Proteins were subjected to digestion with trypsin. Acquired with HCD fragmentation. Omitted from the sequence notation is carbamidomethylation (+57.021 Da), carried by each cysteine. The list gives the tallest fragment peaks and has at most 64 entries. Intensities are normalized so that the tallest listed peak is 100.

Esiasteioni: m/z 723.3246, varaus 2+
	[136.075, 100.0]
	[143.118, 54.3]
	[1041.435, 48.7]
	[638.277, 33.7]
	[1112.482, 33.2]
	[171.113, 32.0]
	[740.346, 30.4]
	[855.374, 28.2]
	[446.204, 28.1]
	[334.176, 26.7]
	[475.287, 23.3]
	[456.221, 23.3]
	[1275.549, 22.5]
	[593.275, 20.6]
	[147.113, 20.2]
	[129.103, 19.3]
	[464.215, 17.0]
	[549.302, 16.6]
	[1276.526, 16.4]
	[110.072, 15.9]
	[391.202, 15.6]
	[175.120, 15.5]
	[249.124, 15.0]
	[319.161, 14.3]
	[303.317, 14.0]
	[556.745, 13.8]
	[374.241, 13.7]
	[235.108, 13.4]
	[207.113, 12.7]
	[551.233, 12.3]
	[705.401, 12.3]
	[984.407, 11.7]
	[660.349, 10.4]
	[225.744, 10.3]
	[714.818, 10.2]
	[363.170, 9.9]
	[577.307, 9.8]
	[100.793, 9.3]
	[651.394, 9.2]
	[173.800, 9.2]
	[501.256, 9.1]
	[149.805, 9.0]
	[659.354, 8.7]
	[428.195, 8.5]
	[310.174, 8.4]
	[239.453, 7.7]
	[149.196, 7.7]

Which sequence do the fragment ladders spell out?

Neutral mass 1444.635 Da (precursor m/z 723.3246, 2+).

y ions: C-terminus first, starting mass water plus a proton (19.018):
y1 147.113: +128.095 = K
y3 319.161: +172.048 = a gap (could be D + G, in either order)
y4 456.221: +137.060 = H
y5 593.275: +137.054 = H
y6 740.346: +147.071 = F
y7 855.374: +115.028 = maybe D
y8 984.407: +129.033 = E
y9 1041.435: +57.028 = G
y10 1112.482: +71.047 = A
y11 1275.549: +163.067 = Y
From the last y ion to the intact peptide (MH+): 170.09 = a gap (could be A + V, or G + L/I, in either order)

b series, N-terminal residue first, counted from a proton (1.007):
b2 171.113: +170.106 = a gap (could be A + V, or G + L/I, in either order)
b3 334.176: +163.063 = Y

Combined: {170.106}YAGE{115.028}FHH{172.048}K. These steps give only the mass of each gap.

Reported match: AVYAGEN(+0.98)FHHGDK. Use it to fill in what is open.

170.106 Da is AV, whose residues add up to 170.106.
115.028 Da is N(+0.98), whose residues add up to 115.027.
172.048 Da is GD, whose residues add up to 172.048.
Its calculated mass is 1444.637 Da, and the precursor gives 1444.635.

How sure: near certain
Interpreted peaks: {"immonium Y": 136.075, "a2": 143.118, "y9": 1041.435, "y11(2+)": 638.277, "y10": 1112.482, "b2": 171.113, "y6": 740.346, "y7": 855.374, "b3": 334.176, "y4": 456.221, "y11": 1275.549, "y5": 593.275, "y1": 147.113, "y1-H2O": 129.103, "immonium H": 110.072, "y3": 319.161, "y10(2+)": 556.745, "int(YA)": 235.108, "int(YA-CO)": 207.113, "y8": 984.407, "precursor-NH3(2+)": 714.818, "y7(2+)": 428.195}